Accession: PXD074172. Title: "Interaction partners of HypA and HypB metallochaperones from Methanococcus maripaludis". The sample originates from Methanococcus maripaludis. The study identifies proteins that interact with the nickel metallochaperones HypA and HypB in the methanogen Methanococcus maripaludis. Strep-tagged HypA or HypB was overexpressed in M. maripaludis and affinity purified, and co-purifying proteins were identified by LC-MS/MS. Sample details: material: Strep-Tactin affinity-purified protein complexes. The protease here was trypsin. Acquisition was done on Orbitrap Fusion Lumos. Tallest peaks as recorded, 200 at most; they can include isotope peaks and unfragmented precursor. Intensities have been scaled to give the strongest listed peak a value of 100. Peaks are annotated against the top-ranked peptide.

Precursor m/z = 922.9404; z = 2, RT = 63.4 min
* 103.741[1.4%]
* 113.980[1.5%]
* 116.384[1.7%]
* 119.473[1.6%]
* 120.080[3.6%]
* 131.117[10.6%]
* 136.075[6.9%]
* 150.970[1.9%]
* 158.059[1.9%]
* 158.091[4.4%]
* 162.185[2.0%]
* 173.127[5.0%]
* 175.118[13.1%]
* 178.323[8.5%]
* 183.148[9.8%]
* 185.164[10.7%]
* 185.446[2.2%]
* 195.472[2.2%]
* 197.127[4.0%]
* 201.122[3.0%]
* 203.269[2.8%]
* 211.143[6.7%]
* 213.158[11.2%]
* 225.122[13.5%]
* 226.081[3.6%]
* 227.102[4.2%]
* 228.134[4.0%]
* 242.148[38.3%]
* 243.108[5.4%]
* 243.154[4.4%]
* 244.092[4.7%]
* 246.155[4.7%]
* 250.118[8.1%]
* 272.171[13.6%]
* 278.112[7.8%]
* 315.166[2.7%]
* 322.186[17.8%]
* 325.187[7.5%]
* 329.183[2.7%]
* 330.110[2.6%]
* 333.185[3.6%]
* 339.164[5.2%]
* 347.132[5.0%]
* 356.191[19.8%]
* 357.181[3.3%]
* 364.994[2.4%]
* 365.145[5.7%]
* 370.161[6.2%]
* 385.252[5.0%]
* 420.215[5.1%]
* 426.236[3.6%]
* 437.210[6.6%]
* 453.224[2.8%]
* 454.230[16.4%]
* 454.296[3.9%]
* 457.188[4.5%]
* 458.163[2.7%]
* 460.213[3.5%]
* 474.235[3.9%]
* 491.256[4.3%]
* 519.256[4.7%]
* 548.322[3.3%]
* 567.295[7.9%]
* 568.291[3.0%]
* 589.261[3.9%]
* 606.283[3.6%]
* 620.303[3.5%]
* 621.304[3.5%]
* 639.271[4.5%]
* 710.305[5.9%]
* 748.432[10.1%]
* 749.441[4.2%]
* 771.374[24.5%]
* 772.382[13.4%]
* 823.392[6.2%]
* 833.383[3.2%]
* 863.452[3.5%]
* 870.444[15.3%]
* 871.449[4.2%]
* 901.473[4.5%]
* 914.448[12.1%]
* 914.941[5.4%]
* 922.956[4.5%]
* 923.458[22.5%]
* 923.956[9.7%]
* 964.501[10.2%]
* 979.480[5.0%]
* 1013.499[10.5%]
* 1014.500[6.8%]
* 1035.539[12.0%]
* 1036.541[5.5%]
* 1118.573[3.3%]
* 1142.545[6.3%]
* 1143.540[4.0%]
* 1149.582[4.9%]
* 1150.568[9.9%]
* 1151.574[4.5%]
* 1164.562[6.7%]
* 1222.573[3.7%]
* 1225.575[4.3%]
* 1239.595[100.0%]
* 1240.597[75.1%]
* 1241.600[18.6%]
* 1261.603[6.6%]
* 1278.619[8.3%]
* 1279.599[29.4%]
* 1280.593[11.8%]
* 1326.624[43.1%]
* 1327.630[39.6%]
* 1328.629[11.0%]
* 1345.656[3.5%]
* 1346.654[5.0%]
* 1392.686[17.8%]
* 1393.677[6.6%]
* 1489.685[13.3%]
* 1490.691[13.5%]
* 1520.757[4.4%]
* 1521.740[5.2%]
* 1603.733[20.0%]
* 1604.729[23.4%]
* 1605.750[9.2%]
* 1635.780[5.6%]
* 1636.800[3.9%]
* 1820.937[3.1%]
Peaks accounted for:
m/z 175.118: y1 +R
m/z 246.155: y2 +A
m/z 333.185: y3 +S
m/z 420.215: y4 +S
m/z 567.295: y5 +F
m/z 771.374: y7 +GF
m/z 870.444: y8 +V
m/z 1013.499: y9 +E[+14.0157]
m/z 1142.545: y10 +E
m/z 1239.595: y11 +P
m/z 620.303: y11(2+)
m/z 1326.624: y12 +S
m/z 1489.685: y13 +Y
m/z 1603.733: y14 +N
m/z 242.148: b2 +LQ
m/z 356.191: b3 +N
m/z 519.256: b4 +Y
m/z 606.283: b5 +S
m/z 158.091: y1-NH3
m/z 1222.573: y11-NH3
m/z 225.122: b2-NH3
m/z 339.164: b3-NH3
m/z 589.261: b5-NH3
m/z 491.256: a4
m/z 227.102: internal PE
m/z 243.108: internal QN
m/z 250.118: internal NY-CO
m/z 278.112: internal NY
m/z 347.132: internal NYS-H2O
m/z 365.145: internal NYS
m/z 370.161: internal PEE[+14.0157]
m/z 457.188: internal SPEE[+14.0157]
m/z 120.080: imm F
m/z 136.075: imm Y
m/z 243.154: b2 13C
m/z 772.382: y7 13C
m/z 871.449: y8 13C
m/z 1014.500: y9 13C
m/z 1143.540: y10 13C
m/z 1240.597: y11 13C
m/z 1241.600: y11 13C2
m/z 1327.630: y12 13C
m/z 1328.629: y12 13C2
m/z 1490.691: y13 13C
m/z 1604.729: y14 13C
Top hit: LQNYSPEE[+14.0157]VGFFSSAR (confidence 90%)
Precursor mass error: -4.2 ppm
Bonds covered: 13 of 15
From protein: F420-dependent formate dehydrogenase 1 subunit alpha (fdhA1, Q6LXQ1)
Organism: Methanococcus maripaludis
Observed mass: 1843.866 Da